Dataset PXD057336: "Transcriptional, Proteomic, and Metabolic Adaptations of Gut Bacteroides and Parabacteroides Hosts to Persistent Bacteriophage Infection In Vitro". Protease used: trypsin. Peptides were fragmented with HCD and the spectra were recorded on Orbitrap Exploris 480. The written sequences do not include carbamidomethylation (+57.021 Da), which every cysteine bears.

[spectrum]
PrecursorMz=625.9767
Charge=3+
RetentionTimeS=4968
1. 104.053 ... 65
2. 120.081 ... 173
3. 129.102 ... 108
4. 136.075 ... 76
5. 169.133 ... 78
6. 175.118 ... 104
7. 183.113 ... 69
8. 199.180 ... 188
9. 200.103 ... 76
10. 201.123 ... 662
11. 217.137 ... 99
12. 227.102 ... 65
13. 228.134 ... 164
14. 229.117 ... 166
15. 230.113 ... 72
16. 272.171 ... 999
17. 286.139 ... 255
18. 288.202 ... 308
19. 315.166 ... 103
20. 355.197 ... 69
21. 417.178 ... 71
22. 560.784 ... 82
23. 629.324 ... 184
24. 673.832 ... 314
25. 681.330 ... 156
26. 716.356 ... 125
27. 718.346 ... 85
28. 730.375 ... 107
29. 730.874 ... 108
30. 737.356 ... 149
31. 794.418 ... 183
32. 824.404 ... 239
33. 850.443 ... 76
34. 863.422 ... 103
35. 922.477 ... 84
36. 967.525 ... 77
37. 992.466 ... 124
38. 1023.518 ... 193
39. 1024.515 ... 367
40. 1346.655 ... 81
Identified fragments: y1 (175.118), y2 (288.202), y5 (629.324), y5²⁺ (315.166), y6 (716.356), y7 (863.422), y8 (992.466), y9²⁺ (560.784), y11 (1346.655), y11²⁺ (673.832), y12²⁺ (730.375), y14²⁺ (824.404), b2 (229.117), b3 (286.139), b4 (417.178), a2 (201.123), PE internal (227.102), PEK internal (355.197), imm M (104.053), imm F (120.081), y12²⁺ 13C (730.874)
Ranking:
1. DLGMLPEKEFSPEDIR | firm
PTMs: none
Elemental formula: C82H130N20O28S
Backbone bonds with an ion: 11 of 15
Precursor neutral mass: 1874.908 Da
Stretches of unproven order: D1-L2, P6-E7, P12-D14
Probable second peptide in the scan: LNTQLFFDPR (2+), giving b2 (228.134), y2 (272.171), y5 (681.330), y6 (794.418), y7 (922.477), y8 (1023.518)